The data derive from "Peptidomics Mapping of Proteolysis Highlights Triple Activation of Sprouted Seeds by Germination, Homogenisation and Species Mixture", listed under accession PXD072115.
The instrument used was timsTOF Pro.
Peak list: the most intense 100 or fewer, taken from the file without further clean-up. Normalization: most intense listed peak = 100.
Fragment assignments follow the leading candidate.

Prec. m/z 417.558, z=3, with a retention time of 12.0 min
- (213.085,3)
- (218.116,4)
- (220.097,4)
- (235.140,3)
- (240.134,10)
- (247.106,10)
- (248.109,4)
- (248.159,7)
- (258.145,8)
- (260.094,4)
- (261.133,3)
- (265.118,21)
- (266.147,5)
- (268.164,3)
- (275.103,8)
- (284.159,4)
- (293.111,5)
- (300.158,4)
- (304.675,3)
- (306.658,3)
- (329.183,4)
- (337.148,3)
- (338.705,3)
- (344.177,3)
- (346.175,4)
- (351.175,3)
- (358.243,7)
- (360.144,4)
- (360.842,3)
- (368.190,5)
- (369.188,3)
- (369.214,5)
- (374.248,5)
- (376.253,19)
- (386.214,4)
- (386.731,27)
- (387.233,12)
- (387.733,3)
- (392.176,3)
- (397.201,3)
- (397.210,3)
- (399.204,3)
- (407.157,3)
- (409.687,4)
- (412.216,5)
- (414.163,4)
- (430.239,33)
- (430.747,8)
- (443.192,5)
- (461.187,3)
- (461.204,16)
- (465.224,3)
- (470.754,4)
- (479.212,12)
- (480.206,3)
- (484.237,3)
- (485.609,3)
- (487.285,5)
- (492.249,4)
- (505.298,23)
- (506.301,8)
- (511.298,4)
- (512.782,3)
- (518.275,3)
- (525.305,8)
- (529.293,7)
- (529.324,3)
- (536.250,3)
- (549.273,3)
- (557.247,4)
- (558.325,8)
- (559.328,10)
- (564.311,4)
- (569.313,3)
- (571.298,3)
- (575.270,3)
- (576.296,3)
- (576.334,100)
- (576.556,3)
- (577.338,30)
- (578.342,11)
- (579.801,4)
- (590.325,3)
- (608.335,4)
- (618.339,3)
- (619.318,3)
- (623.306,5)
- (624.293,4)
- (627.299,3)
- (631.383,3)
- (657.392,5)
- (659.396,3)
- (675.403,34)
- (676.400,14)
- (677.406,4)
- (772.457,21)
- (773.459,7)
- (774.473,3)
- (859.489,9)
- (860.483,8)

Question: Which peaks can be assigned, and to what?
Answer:
248.159 y2
376.253 y3
505.298 y4
576.334 y5
675.403 y6
772.457 y7
386.731 y7++
859.489 y8
430.239 y8++
293.111 b2
392.176 b3
479.212 b4
358.243 y3-H2O
487.285 y4-H2O
558.325 y5-H2O
657.392 y6-H2O
275.103 b2-H2O
461.204 b4-H2O
265.118 a2
240.134 internal EK-H2O
258.145 internal EK
266.147 internal VSP-H2O
268.164 internal PVA
284.159 internal VSP
329.183 internal AEK
397.210 internal PVAE
525.305 internal PVAEK
387.233 y7++ isotope
387.733 y7++ 2nd isotope
506.301 y4 isotope
577.338 y5 isotope
578.342 y5 2nd isotope
676.400 y6 isotope
677.406 y6 2nd isotope
773.459 y7 isotope

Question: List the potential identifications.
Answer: EYVSPVAEKTK
Estimated confidence: 99%
Alternatives: none

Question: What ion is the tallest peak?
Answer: m/z: 576.334 | Ion: y5 | Description: the last 5 residues (AEKTK), charge 1+